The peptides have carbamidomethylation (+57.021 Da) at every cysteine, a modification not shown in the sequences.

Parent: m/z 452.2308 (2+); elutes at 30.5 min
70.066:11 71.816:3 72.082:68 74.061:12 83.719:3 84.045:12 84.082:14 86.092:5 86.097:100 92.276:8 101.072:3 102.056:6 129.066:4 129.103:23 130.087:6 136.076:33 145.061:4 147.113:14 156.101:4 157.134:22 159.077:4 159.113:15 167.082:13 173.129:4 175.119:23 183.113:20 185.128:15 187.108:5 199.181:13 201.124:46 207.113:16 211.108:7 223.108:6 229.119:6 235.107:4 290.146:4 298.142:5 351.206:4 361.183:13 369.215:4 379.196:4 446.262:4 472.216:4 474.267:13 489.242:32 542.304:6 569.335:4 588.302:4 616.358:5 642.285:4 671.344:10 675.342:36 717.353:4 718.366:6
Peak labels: 175.119 = y1 +R | 290.146 = y2 +D | 361.183 = y3 +A | 489.242 = y4 +Q | 675.342 = y6 +SV | 229.119 = b2 +EV | 472.216 = y4-NH3 | 379.196 = y7-NH3++ | 211.108 = b2-H2O | 298.142 = b3-H2O | 102.056 = a1 | 201.124 = a2 | 72.082 = V immonium | 84.045 = E-H2O immonium | 101.072 = Q immonium
Proposed peptide: EVSVQADR (confident)
Molecular formula: C36H62N12O15 | Error: +1.4 ppm | Explained intensity: 38% | Bond coverage: 5 of 7 | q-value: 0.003 | Observed mass: 902.447 Da | Stretches of unproven order: E1-V2, S3-V4

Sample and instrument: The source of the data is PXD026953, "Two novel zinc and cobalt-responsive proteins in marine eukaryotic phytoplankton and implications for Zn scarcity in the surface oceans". Experimental condition: organism: Thalassiosira pseudonana; strain: CCMP1335; material: whole cells; treatment: zinc added (no cobalt); time: log phase; medium: EDTA-buffered trace metal seawater medium. The proteins had been digested by trypsin. What were the spectra measured on? Q Exactive.